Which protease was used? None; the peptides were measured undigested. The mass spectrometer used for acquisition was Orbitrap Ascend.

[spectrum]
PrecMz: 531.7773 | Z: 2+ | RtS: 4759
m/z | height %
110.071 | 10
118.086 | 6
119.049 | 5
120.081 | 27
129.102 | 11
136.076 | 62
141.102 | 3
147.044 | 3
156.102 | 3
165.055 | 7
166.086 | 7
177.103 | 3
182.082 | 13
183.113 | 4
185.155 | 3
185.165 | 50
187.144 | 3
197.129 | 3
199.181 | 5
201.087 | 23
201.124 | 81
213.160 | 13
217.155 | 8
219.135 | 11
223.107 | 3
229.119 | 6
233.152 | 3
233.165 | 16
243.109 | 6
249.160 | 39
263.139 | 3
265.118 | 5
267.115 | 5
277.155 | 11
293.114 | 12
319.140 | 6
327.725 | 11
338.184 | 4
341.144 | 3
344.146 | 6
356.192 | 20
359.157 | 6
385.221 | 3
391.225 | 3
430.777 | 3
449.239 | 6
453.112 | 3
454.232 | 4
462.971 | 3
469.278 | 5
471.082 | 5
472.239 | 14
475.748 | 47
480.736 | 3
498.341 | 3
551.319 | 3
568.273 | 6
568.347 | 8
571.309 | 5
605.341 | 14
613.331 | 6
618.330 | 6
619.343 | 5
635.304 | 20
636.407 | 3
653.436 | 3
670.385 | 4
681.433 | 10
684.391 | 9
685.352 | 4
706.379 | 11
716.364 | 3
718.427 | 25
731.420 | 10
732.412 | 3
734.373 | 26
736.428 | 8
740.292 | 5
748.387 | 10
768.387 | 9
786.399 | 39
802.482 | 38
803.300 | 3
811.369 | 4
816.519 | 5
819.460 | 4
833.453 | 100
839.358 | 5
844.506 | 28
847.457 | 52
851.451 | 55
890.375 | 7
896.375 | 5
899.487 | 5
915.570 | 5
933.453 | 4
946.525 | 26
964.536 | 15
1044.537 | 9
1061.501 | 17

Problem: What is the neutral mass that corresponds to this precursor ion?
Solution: That works out to 1061.540 Da: (m/z − 1.00728) × 2.

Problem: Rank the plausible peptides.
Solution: YLTDTLHSL - 0.99

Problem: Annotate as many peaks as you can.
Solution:
ion	m/z
y2	219.135
y3	356.192
y4	469.278
y6	685.352
y7	786.399
y8	899.487
b2	277.155
y2-18	201.124
y3-18	338.184
y7-18	768.387
a2	249.160
imm(H)	110.071
imm(Y)	136.076
Probable co-eluting peptide: VLDDKLYVV, charge 2, m/z 532.31; its peaks: y1 118.086, b2 213.160, y2 217.155, b5 571.309, b6 684.391, y6 736.428, b7 847.457, y7 851.451, b8 946.525, y8 964.536